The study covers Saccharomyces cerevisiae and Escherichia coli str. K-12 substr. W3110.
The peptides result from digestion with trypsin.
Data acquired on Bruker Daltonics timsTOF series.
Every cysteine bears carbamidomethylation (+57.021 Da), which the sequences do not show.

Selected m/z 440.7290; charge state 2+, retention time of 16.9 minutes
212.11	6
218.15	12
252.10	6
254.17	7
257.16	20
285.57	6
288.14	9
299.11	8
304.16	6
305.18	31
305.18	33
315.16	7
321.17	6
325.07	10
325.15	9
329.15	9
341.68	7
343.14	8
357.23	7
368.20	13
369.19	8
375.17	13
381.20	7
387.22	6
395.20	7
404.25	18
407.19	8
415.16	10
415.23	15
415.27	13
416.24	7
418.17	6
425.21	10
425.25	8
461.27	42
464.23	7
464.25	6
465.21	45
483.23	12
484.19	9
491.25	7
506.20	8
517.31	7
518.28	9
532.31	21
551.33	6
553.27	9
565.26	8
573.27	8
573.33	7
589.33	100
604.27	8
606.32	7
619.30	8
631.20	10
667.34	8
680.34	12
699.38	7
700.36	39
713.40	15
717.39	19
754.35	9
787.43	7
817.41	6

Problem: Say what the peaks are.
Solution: 218.15 is y2, 305.18 is y3, 387.22 is y4-NH3, 404.25 is y4, 461.27 is y5, 532.31 is y6, 589.33 is y7, 699.38 is y8-H2O, 700.36 is y8-NH3, 717.39 is y8

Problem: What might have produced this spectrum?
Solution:
  YQGAGVSAK: firm

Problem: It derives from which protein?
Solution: Dipeptide-binding protein (dppA, P23847, Escherichia coli), residues 327 to 335.